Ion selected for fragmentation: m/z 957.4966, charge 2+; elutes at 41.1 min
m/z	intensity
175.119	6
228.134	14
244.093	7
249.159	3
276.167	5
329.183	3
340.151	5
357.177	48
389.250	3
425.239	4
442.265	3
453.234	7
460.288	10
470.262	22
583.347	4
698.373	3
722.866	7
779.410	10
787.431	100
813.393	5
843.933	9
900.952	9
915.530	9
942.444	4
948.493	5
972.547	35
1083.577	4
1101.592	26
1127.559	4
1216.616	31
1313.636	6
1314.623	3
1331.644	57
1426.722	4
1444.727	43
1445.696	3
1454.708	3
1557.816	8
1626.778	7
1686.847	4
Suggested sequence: INELLDDEGKPTEAITR
Conf.: 99%
PTMs: none; Elemental formula: C81H136N22O31; Precursor mass error: +2.3 ppm; Intensity explained: 97%; Backbone bonds with an ion: 14 of 16; Protein match: Phosphoketolase (SMACR_08757, A0A8S8ZI24); Location: 360-376; Precursor neutral mass: 1912.979 Da; Order not shown by the fragments: P11-E13
Ions assigned:
787.431 → y(7)+
1331.644 → y(12)+
357.177 → b(3)+
1444.727 → y(13)+
972.547 → y(9)+
1216.616 → y(11)+
1101.592 → y(10)+
470.262 → b(4)+
228.134 → b(2)+
779.410 → y(14)++
460.288 → y(4)+
915.530 → y(8)+
900.952 → y(16)++
843.933 → y(15)++
1557.816 → y(14)+
722.866 → y(13)++
453.234 → b(4)-NH3+
244.093 → NE internal
175.119 → y(1)+
1313.636 → y(12)-H2O+
340.151 → b(3)-NH3+
276.167 → y(2)+
813.393 → b(7)+
948.493 → p-H2O++
583.347 → b(5)+
1686.847 → y(15)+
1426.722 → y(13)-H2O+
1127.559 → b(10)+
942.444 → b(8)+
1083.577 → y(10)-H2O+
442.265 → a(4)+
1454.708 → b(13)+
389.250 → y(3)+
329.183 → a(3)+
1314.623 → y(12)-NH3+
698.373 → b(6)+

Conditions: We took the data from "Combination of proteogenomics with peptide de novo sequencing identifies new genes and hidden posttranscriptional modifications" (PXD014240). Species of origin: Sordaria macrospora. Conditions of this sample: strain: R19027 (wild type); genotype: wild type; genome: PRJNA391581; material: mycelium; time: 7 days; medium: BMM liquid medium; method: trypsin digestion, pH 8. Proteins were cut into peptides with trypsin.